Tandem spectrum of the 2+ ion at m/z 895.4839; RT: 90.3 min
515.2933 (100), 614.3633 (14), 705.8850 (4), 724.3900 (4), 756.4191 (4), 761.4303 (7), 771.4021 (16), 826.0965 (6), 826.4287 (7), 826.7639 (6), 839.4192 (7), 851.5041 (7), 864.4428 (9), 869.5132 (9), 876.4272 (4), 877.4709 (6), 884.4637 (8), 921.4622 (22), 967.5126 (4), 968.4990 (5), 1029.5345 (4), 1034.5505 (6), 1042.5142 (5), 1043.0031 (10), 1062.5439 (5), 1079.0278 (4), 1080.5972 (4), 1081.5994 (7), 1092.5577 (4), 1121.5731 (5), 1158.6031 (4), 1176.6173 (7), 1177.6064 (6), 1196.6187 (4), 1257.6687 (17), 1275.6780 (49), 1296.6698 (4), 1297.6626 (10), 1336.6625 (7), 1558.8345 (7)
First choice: GAIIVGGTSLGCFVPSVGR (prob. 99%)
Chemical formula: C79H132N22O23S
Intensity explained: 67%
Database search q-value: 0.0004
Precursor neutral mass: 1788.953 Da
Order not fixed by the main ion series: G1-V5, G6-T8, P15-V17, G18-R19
Fragment assignments: 515.2933 -> y5; 614.3633 -> y6; 761.4303 -> y7; 864.4428 -> y8; 921.4622 -> y9; 1034.5505 -> y10; 1121.5731 -> y11; 1336.6625 -> y14; 756.4191 -> b9; 869.5132 -> b10; 1029.5345 -> b12; 1176.6173 -> b13; 1275.6780 -> b14; 1558.8345 -> b17; 851.5041 -> b10-H2O; 1158.6031 -> b13-H2O; 1257.6687 -> b14-H2O

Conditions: Digestion protease: trypsin. Fragment spectra were generated by CID and measured on LTQ Orbitrap Velos.